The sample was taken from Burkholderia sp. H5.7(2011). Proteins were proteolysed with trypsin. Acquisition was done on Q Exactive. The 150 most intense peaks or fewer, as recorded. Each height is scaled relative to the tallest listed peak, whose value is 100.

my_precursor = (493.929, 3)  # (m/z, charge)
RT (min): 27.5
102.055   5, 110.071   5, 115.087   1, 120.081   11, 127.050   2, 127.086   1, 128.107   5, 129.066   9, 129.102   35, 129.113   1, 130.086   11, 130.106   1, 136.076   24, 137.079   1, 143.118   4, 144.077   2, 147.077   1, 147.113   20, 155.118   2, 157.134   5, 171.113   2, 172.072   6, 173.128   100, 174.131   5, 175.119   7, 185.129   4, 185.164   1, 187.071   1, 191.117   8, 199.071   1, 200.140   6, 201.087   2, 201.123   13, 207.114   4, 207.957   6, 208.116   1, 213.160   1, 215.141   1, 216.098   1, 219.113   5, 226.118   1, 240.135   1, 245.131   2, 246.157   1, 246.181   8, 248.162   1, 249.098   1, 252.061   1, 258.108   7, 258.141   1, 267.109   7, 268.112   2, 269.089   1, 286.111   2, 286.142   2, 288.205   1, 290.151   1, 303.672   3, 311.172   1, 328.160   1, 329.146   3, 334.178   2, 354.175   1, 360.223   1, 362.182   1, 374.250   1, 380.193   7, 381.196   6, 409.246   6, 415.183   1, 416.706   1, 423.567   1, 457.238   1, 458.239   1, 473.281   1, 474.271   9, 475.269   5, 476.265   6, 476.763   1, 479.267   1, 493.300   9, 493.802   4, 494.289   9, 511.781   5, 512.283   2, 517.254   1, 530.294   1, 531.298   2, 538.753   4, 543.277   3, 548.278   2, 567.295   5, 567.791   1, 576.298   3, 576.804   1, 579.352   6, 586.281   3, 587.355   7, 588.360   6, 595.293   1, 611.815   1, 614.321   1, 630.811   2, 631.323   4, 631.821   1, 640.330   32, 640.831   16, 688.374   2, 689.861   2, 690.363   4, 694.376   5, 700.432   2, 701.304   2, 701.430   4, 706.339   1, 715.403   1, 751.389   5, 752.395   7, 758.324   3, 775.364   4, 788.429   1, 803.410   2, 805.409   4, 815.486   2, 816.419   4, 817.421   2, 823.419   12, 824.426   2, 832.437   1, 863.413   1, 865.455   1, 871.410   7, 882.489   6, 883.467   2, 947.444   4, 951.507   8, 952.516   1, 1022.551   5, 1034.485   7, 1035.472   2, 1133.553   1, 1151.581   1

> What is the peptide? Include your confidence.
TVGAEAKEDGIYVK (0.99)

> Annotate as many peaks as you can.
147.11: y1 +K; 246.18: y2 +V; 409.25: y3 +Y; 579.35: y5 +GI; 694.38: y6 +D; 823.42: y7 +E; 951.51: y8 +K; 476.27: y8^2; 1022.55: y9 +A; 511.78: y9^2; 1151.58: y10 +E; 576.30: y10^2; 611.82: y11^2 +A; 640.33: y12^2 +G; 689.86: y13^2 +V; 201.12: b2 +TV; 258.14: b3 +G; 129.10: y1-H2O; 130.09: y1-NH3; 805.41: y7-H2O; 567.30: y10-H2O^2; 631.32: y12-H2O^2; 240.14: b3-H2O; 311.17: b4-H2O; 173.13: a2; 129.07: internal-GA; 143.12: internal-GI-CO; 171.11: internal-GI; 200.14: internal-AK; 201.09: internal-AE; 258.11: internal-GAE; 329.15: internal-GAEA; 334.18: internal-GIY; 415.18: internal-EDGI; 102.06: imm E; 136.08: imm Y; 130.11: y1-H2O+i; 137.08: imm Y+i; 174.13: a2+i; 476.76: y8^2+i; 512.28: y9^2+i; 576.80: y10^2+i; 631.82: y12-H2O^2+i; 640.83: y12^2+i; 824.43: y7+i; 952.52: y8+i

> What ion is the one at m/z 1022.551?
The peak at m/z 1022.551 is y9: the last 9 residues (AKEDGIYVK), charge 1+.

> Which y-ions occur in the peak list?
y1, y2, y3, y5, y6, y7, y8, y9, y10, y11, y12 and y13.

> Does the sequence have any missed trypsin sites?
1; cleavage was missed after K7.

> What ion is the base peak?
Assignment for m/z 173.128: a2, i.e. the first 2 residues (TV), charge 1+, minus CO.